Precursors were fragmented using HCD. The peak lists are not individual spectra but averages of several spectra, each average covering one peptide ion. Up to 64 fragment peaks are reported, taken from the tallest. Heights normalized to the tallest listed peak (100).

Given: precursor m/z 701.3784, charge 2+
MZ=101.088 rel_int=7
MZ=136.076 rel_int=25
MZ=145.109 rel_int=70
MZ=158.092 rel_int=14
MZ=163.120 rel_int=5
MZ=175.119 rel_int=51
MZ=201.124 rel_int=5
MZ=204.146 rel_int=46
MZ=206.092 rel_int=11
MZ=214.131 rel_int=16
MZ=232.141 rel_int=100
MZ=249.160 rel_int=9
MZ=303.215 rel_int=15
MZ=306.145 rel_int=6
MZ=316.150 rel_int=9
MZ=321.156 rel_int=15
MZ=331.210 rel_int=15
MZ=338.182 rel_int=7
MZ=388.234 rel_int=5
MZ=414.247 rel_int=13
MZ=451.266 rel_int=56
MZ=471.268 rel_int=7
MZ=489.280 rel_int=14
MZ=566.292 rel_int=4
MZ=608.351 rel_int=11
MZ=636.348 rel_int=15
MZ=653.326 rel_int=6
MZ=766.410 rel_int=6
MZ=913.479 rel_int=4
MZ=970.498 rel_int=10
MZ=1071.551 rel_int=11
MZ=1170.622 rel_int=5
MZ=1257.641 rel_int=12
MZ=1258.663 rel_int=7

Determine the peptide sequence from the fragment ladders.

The precursor sits at m/z 701.3784 with charge 2+, so the neutral mass is 1400.742 Da.

y ions, from the C-terminus, starting at water plus a proton (19.018):
y1 175.119: +156.101 = R
y2 338.182: +163.063 = Y
y3 451.266: +113.084 = L/I
y4 566.292: +115.026 = D
y5 653.326: +87.034 = S
y6 766.410: +113.084 = L/I
y7 913.479: +147.069 = F
y8 970.498: +57.019 = G
y9 1071.551: +101.053 = T
y10 1170.622: +99.071 = V
Going from the last y ion to the whole peptide (MH+): 231.13 = S with the terminal +144.10

Take a proton (1.007) as the start and read the b series from the N-terminus:
b1 232.141: +231.134 = S with the terminal +144.10
b2 331.210: +99.069 = V
b4 489.280: +158.070 = a gap that fits A + S, or G + T (order open)
b5 636.348: +147.068 = F

Matched to (itraq4)-SVTGFLSDLYR, 1400.742 Da calc. The masses do not tell L from I, so that choice is not read from the ladders.

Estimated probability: 99%
Fragment matches:
  175.119 y1
  338.182 y2
  451.266 y3
  566.292 y4
  653.326 y5
  766.410 y6
  913.479 y7
  970.498 y8
  1071.551 y9
  1170.622 y10
  232.141 b1
  331.210 b2
  489.280 b4
  636.348 b5
  158.092 y1-NH3
  321.156 y2-NH3
  414.247 b3-H2O
  471.268 b4-H2O
  204.146 a1
  303.215 a2
  608.351 a5
  201.124 internal-VT
  306.145 internal-TGF
  316.150 internal-LSD
  136.076 imm. Y
  145.109 cleaved tag